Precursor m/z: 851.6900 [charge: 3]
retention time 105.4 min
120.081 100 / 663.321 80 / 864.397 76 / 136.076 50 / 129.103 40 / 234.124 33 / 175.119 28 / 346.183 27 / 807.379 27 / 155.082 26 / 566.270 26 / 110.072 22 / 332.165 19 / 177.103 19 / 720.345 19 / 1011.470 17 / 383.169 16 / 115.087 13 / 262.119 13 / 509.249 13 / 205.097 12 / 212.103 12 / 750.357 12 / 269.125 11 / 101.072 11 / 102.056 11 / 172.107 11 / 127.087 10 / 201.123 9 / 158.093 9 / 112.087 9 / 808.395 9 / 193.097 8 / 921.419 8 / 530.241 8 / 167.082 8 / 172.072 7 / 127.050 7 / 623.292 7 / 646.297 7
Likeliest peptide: GFGDGYN[Deamidated]GYGGGPGGGNFGGSPGYGGGRG (0.60) or GFGDGYNGYGGGPGGGNFGGSPGYGGGRG via the M+1 peak (0.15) or GFGDGYNGYGGGPGGGN[Deamidated]FGGSPGYGGGRG (0.15)
Taxon: Homo sapiens | Neutral mass: 2552.048 Da
Annotated peaks for the first candidate:
ion	m/z
y4+	346.183
y6+	566.270
y7+	623.292
y8+	720.345
y9+	807.379
y10+	864.397
y11+	921.419
b2+	205.097
b3+	262.119
a2+	177.103
a3+	234.124
int GP-CO	127.087
int GP	155.082
int GN	172.072
int GGP	212.103
int GGGP	269.125
int PGGGN	383.169
imm R-NH3	112.087
imm F	120.081
imm Y	136.076

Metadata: Sample species: Homo sapiens. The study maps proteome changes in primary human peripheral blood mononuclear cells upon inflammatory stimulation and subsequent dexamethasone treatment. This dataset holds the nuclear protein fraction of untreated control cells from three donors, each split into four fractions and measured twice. Precursors were fragmented using HCD.